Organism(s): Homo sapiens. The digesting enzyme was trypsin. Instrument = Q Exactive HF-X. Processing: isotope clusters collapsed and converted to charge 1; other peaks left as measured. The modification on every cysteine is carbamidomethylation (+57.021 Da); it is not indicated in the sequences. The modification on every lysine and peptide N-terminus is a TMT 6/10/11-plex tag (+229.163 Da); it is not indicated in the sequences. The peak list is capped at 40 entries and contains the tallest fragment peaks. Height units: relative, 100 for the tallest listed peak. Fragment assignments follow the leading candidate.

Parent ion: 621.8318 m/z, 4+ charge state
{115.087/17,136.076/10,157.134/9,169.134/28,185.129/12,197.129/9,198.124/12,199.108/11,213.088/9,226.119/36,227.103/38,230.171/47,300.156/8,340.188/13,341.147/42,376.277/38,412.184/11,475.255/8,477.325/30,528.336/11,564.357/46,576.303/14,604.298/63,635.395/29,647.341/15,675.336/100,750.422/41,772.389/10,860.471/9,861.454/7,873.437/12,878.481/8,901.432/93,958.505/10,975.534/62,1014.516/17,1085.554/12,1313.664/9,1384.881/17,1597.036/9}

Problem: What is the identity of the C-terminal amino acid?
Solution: K, that is, lysine.

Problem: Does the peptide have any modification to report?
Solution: No reportable modification.

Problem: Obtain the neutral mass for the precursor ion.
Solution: It comes to 2483.298 Da, via (m/z − 1.00728) × 4.

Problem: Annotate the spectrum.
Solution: y1 376.277, y2 477.325, y3 564.357, y4 635.395, y5 750.422, y6 878.481, y7 975.534, b3 475.255, b4 604.298, b5 675.336, b6 772.389, b7 901.432, b8 1014.516, b9 1085.554, b11 1313.664, y6-H2O 860.471, y6-NH3 861.454, y7-NH3 958.505, a4 576.303, a5 647.341, a7 873.437, internal LA-CO 157.134, internal PV-CO 169.134, internal LA 185.129, internal PV 197.129, internal PQ-CO 198.124, internal PE-CO 199.108, internal DP 213.088, internal PQ 226.119, internal PE 227.103, internal ALD 300.156, internal PEL 340.188, internal PQD 341.147, internal PQDA 412.184, whole tag 230.171

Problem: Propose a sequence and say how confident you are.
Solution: {"MGGEAPELALDPVPQDASTK": "99%"}

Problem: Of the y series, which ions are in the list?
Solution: y1, y2, y3, y4, y5, y6 and y7.

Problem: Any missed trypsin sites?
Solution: No missed sites.

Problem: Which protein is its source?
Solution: Apoptosis regulator BAX (BAX, Q07812), residues 38 to 57.

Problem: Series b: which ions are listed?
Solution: b3, b4, b5, b6, b7, b8, b9 and b11.